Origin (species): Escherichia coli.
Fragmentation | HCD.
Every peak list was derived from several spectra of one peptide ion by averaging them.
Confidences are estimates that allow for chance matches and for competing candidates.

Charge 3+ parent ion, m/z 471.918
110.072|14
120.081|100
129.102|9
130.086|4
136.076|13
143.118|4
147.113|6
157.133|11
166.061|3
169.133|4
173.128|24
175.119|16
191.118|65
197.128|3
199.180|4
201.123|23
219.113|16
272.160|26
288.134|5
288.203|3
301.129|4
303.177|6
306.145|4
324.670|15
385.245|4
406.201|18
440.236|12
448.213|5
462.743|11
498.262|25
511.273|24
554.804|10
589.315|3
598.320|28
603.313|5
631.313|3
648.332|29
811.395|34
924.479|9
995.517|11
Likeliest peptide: AFSLAIYHAHQR
Assignment confidence: secure
Modifications: none | Molecular formula: C65H96N20O16 | Calculated monoisotopic mass: 1412.7313 Da | Protein: Putative acyl-CoA dehydrogenase AidB (aidB, P33224) | Position in protein: 313-324 | Protein's organism: Escherichia coli
Assignments:
immonium F 120.08
a2 191.12
y6 811.40
y5 648.33
y10++ 598.32
int SLA 272.16
y8++ 498.26
int SL-CO 173.13
y4 511.27
int SL 201.12
y6++ 406.20
b2 219.11
y1 175.12
y5++ 324.67
immonium H 110.07
immonium Y 136.08
y3 440.24
y8 995.52
y7++ 462.74
y9++ 554.80
y7 924.48
y2 303.18
b3-H2O 288.13
b3 306.15
int SLAI 385.25
int YH 301.13
y10-H2O++ 589.32